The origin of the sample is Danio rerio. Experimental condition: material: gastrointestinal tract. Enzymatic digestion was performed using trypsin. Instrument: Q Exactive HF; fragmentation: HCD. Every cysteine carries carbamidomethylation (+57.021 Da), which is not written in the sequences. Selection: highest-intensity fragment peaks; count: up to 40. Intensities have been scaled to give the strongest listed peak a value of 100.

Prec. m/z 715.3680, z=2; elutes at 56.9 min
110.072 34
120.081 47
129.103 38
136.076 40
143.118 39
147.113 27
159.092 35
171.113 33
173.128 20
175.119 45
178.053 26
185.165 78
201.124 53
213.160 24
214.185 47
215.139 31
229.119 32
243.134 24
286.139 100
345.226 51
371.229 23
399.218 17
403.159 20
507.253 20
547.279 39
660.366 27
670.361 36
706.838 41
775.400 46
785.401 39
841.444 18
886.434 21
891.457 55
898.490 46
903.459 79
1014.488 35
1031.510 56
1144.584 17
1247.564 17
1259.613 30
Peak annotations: y1 +R at 175.119, y3 +GL at 345.226, y5 +SD at 547.279, y6 +L at 660.366, y7 +D at 775.400, y8 +Q at 903.459, y9 +Q at 1031.510, y10 +L at 1144.584, y11 +D at 1259.613, b2 +VA at 171.113, b3 +D at 286.139, b4 +L at 399.218, y8-NH3 at 886.434, y9-NH3 at 1014.488, y9-H2O^2+ at 507.253, a2 at 143.118, a4 at 371.229, LS-CO internal at 173.128, LS internal at 201.124, DL internal at 229.119
Best candidate: VADLQQDLSDGLR [high, 99%]
Modified residues: none
Calculated mass: 1428.7209 Da
Error: +0.4 ppm
Bond coverage: 9 of 12
Organism: Danio rerio
Neutral mass: 1428.721 Da
Order not fixed by the main ion series: V1-A2, S9-D10, G11-L12